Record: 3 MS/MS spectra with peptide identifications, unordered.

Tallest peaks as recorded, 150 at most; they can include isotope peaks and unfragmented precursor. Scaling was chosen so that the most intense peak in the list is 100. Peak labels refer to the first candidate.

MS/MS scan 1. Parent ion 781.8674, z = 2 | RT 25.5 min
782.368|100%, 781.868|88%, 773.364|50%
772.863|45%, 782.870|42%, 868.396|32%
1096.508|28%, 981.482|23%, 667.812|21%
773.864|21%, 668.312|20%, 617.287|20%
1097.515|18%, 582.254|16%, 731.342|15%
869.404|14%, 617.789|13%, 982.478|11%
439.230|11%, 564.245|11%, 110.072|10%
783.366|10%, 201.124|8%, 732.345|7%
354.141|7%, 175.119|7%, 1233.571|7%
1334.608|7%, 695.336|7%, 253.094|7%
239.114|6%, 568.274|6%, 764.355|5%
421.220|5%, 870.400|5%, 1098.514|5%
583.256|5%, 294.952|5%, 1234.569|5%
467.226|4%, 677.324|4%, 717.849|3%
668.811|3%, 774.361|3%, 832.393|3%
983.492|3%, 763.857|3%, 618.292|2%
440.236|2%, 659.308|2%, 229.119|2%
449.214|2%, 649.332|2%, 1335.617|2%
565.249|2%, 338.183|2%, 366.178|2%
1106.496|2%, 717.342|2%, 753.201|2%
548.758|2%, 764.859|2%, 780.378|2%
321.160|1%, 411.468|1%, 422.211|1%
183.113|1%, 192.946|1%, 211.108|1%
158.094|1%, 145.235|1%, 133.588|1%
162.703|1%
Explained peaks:
  110.072 imm H
  158.094 y1-NH3
  175.119 y1
  201.124 a2
  211.108 b2-H2O
  229.119 b2
  239.114 internal TH
  253.094 internal HN(deam)
  321.160 y2-NH3
  338.183 y2
  354.141 internal THN(deam)
  366.178 internal HN(deam)I
  421.220 y3-H2O
  439.230 y3
  440.236 y3 isotope
  449.214 b4-H2O
  467.226 b4
  548.758 y8++
  564.245 b5-H2O
  565.249 b5-H2O isotope
  568.274 y4
  582.254 b5
  583.256 b5 isotope
  617.287 y9++
  617.789 y9++ isotope
  618.292 y9++ 2nd isotope
  667.812 y10++
  668.312 y10++ isotope
  668.811 y10++ 2nd isotope
  677.324 b6-H2O
  695.336 b6
  717.342 y11++
  717.849 y11++ isotope
  731.342 y5
  732.345 y5 isotope
  772.863 parent-H2O++
  773.364 parent-H2O++ isotope
  773.864 parent-H2O++ 2nd isotope
  774.361 parent-H2O++ 3rd isotope
  781.868 parent++
  782.368 parent++ isotope
  782.870 parent++ 2nd isotope
  783.366 parent++ 3rd isotope
  832.393 b7
  868.396 y6
  869.404 y6 isotope
  870.400 y6 2nd isotope
  981.482 y7
  982.478 y7 isotope
  1096.508 y8
  1097.515 y8 isotope
  1098.514 y8 2nd isotope
  1106.496 b9-H2O
  1233.571 y9
  1234.569 y9 isotope
  1334.608 y10
  1335.617 y10 isotope
Peptide matches: {"EVTHN(deam)IHYETYR": 0.99}

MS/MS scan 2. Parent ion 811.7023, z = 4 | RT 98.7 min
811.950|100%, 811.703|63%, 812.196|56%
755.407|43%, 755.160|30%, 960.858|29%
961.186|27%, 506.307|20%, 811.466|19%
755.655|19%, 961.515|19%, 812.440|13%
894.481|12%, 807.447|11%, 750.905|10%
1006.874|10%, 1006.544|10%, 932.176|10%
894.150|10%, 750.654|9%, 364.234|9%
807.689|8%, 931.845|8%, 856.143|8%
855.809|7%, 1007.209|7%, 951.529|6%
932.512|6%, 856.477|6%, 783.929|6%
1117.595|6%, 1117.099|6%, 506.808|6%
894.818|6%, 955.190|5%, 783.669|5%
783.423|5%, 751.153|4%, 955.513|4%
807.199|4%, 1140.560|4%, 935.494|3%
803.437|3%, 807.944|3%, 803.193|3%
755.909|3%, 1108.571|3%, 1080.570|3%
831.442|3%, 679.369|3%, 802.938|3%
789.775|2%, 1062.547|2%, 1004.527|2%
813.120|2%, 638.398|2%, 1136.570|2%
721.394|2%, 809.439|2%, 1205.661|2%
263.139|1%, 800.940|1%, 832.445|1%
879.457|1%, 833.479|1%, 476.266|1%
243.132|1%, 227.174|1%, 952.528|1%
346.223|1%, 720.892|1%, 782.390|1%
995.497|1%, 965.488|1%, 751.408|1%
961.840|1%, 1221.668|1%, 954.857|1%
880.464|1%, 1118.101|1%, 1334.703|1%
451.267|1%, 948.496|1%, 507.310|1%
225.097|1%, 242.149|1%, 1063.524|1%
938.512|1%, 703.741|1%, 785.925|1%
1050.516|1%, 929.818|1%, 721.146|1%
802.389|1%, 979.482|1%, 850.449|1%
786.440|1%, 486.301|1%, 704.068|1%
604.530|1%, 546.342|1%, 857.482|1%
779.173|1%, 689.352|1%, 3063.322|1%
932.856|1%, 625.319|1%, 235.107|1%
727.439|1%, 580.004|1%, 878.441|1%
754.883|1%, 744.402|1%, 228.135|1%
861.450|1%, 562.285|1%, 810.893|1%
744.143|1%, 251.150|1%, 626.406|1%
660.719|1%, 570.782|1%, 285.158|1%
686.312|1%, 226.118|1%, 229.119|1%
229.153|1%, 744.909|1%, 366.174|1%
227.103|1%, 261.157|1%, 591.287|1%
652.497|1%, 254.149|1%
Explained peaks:
  227.174 b2
  346.223 b3-H2O
  364.234 b3
  451.267 b4
  506.307 y9++
  506.808 y9++ isotope
  507.310 y9++ 2nd isotope
  546.342 b5-H2O
  580.004 y16+++
  626.406 y5
  660.719 y18+++
  679.369 b6
  703.741 y19+++
  720.892 y26++++
  721.146 y26++++ isotope
  721.394 y26++++ 2nd isotope
  727.439 y6
  755.160 y27++++
  755.407 y27++++ isotope
  755.655 y27++++ 2nd isotope
  755.909 y27++++ 3rd isotope
  807.199 parent-H2O++++
  807.447 b7
  811.703 parent++++
  811.950 parent++++ isotope
  812.196 parent++++ 2nd isotope
  812.440 parent++++ 3rd isotope
  855.809 y23+++
  856.143 y23+++ isotope
  856.477 y23+++ 2nd isotope
  861.450 b8-NH3
  894.150 y24+++
  894.481 y24+++ isotope
  894.818 y24+++ 2nd isotope
  931.845 y25+++
  932.176 y25+++ isotope
  932.512 y25+++ 2nd isotope
  960.858 y26+++
  961.186 y26+++ isotope
  961.515 y26+++ 2nd isotope
  1006.544 y27+++
  1006.874 y27+++ isotope
  1007.209 y27+++ 2nd isotope
  1108.571 b20-NH3++
  1117.099 b20++
  1117.595 b20++ isotope
  1118.101 b20++ 2nd isotope
Peptide matches: {"LLHSLDQAKEELERLAASLDGARTPLLQR": 0.90}

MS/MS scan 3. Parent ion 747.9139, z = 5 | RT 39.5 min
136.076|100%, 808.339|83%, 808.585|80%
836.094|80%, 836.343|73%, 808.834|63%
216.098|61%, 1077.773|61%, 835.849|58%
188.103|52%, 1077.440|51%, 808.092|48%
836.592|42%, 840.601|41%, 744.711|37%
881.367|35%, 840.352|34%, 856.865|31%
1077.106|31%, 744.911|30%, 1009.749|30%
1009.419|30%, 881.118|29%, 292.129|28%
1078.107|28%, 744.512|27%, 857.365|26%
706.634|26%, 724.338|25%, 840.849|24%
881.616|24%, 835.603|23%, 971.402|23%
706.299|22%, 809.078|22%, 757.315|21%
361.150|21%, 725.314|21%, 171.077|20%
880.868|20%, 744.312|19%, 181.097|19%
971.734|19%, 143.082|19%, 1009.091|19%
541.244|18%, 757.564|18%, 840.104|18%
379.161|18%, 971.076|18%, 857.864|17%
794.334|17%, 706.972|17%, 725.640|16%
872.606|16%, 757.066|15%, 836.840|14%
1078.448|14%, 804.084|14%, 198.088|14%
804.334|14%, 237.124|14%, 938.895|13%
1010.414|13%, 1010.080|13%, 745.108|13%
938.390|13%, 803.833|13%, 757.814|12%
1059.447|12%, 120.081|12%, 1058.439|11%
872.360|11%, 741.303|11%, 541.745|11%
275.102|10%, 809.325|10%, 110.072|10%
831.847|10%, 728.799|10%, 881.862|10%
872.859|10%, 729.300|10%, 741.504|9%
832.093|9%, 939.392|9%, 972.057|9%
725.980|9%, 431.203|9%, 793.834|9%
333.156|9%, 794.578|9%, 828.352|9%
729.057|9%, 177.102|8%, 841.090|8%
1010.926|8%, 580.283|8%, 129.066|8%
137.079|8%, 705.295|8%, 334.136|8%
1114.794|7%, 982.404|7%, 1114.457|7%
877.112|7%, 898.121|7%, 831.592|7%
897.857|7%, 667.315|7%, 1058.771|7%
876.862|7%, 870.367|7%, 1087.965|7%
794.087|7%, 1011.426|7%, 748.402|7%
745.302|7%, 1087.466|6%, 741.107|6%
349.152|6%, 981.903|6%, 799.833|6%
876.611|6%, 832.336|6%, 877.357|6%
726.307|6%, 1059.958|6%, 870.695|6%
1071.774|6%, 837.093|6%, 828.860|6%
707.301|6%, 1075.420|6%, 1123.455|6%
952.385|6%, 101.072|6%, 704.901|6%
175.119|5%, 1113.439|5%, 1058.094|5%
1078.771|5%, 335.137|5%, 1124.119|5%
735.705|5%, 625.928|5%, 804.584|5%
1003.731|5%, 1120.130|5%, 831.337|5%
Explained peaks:
  101.072 imm Q
  110.072 imm H
  120.081 imm F
  136.076 imm Y
  137.079 imm Y isotope
  175.119 y1
  188.103 a2
  198.088 b2-H2O
  216.098 b2
  333.156 internal QGF
  349.152 internal YQG
  361.150 b3-H2O
  379.161 b3
  431.203 y8++
  541.244 y10++
  541.745 y10++ isotope
  580.283 y5
  625.928 y17+++
  667.315 y6
  706.299 y20+++
  706.634 y20+++ isotope
  706.972 y20+++ 2nd isotope
  707.301 y20+++ 3rd isotope
  724.338 y7
  725.314 y21+++
  744.312 parent-H2O^5
  744.512 parent-NH3^5
  744.711 parent-NH3^5 isotope
  744.911 parent-NH3^5 2nd isotope
  745.108 parent-NH3^5 3rd isotope
  799.833 y14++
  808.339 b7-NH3
  828.352 y15++
  828.860 y15++ isotope
  856.865 y16++
  857.365 y16++ isotope
  857.864 y16++ 2nd isotope
  938.390 y17++
  938.895 y17++ isotope
  939.392 y17++ 2nd isotope
  971.076 y27+++
  971.402 y27+++ isotope
  971.734 y27+++ 2nd isotope
  981.903 y18++
  982.404 y18++ isotope
  1009.091 y28+++
  1009.419 y28+++ isotope
  1009.749 y28+++ 2nd isotope
  1010.080 y28+++ 3rd isotope
  1058.094 y29+++
  1077.106 y30+++
  1077.440 y30+++ isotope
  1077.773 y30+++ 2nd isotope
  1078.107 y30+++ 3rd isotope
  1087.466 y21++
  1087.965 y21++ isotope
Peptide matches: {"NTYQGFNGMDRDYGPGSYGGMDRDYGHGSYGGQR": 0.99}

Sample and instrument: Taxonomy: Homo sapiens. The protease here was trypsin. Acquired with HCD fragmentation.